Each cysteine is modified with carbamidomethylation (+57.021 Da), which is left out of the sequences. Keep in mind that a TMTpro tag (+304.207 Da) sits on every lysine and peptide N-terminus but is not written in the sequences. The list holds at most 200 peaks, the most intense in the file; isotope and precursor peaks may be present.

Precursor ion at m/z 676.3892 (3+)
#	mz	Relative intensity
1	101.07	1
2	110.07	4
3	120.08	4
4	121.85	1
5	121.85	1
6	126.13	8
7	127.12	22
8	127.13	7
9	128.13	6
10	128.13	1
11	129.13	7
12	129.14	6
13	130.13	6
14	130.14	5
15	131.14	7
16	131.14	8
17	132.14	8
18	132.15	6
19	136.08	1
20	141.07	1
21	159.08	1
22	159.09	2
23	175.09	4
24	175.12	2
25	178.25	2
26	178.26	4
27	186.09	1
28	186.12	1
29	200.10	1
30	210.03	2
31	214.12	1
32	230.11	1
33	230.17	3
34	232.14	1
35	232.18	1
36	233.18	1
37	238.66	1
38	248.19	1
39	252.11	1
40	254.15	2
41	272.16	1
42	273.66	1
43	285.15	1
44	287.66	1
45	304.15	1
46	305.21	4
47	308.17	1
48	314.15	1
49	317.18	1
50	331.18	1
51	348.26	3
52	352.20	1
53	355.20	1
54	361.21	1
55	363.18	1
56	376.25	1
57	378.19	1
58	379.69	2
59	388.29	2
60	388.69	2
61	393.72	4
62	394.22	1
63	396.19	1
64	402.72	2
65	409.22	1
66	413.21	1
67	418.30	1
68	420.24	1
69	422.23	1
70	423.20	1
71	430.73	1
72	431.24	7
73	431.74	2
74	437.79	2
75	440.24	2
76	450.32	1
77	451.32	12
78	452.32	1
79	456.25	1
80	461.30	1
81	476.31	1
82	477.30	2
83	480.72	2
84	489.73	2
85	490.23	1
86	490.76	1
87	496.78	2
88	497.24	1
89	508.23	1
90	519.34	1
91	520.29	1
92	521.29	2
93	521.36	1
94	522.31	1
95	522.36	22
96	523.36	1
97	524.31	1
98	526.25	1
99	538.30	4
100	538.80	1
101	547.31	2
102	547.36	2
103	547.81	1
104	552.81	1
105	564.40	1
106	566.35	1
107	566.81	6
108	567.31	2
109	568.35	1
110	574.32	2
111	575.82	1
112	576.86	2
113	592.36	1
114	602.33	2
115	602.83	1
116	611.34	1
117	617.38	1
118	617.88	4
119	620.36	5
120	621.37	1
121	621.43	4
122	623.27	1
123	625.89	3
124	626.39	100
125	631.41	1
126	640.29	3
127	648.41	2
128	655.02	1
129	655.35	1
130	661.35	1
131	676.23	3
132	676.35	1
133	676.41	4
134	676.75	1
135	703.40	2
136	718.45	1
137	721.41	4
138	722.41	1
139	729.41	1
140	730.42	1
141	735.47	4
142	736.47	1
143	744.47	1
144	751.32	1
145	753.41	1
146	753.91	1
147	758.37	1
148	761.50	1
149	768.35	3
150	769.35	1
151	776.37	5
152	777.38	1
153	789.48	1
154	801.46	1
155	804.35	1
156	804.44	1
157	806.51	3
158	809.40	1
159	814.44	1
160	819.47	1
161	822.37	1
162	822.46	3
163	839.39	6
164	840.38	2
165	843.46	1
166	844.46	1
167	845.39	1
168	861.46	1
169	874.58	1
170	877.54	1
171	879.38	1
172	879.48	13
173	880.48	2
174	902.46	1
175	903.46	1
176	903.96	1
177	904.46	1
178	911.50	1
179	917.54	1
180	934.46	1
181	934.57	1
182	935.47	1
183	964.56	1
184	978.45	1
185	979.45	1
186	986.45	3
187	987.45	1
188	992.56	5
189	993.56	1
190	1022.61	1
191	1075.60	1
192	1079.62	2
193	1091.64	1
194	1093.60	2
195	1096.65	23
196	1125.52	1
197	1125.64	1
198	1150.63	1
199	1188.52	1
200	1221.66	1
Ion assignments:
* 451.32 = y1 +K
* 522.36 = y2 +A
* 621.43 = y3 +V
* 735.47 = y4 +N
* 806.51 = y5 +A
* 877.54 = y6 +A
* 934.57 = y7 +G
* 420.24 = b1 +D
* 521.29 = b2 +T
* 620.36 = b3 +V
* 721.41 = b4 +T
* 822.46 = b5 +T
* 879.48 = b6 +G
* 992.56 = b7 +L
* 1093.60 = b8 +T
* 1150.63 = b9 +G
* 1221.66 = b10 +A
* 718.45 = y4-NH3
* 789.48 = y5-NH3
* 917.54 = y7-NH3
* 703.40 = b4-H2O
* 804.44 = b5-H2O
* 861.46 = b6-H2O
* 1075.60 = b8-H2O
* 592.36 = a3
* 964.56 = a7
* 200.10 = int GAA
* 230.11 = int TGA
* 254.15 = int TGL-H2O
* 272.16 = int TGL
* 285.15 = int ANV
* 314.15 = int GAAN
* 305.21 = intact tag
* 126.13 = reporter ion
* 127.12 = reporter ion
* 127.13 = reporter ion
* 128.13 = reporter ion
* 128.13 = reporter ion
* 129.13 = reporter ion
* 129.14 = reporter ion
* 130.13 = reporter ion
* 130.14 = reporter ion
* 131.14 = reporter ion
* 131.14 = reporter ion
* 132.14 = reporter ion
* 132.15 = reporter ion
* 452.32 = y1 isotope
* 523.36 = y2 isotope
* 621.37 = b3 isotope
* 722.41 = b4 isotope
* 736.47 = y4 isotope
* 880.48 = b6 isotope
* 993.56 = b7 isotope
Suggested sequence: DTVTTGLTGAANVAK [fairly high]
Chemical formula: C75[13C]14H153N19[15N]4O29
Calculated monoisotopic mass: 2026.1556 Da
Mass error: -4.8 ppm
Matched intensity: 38%
Bond coverage: 14 of 14
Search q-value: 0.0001
Protein: Perilipin-4 (Plin4, O88492)
Neutral mass: 2026.146 Da

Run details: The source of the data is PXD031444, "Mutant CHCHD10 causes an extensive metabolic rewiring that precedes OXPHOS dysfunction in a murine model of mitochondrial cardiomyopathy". Species of origin: Mus musculus. Conditions of this sample: material: heart. Protease for the digest: trypsin. Spectra were recorded on Orbitrap Fusion Lumos using HCD fragmentation.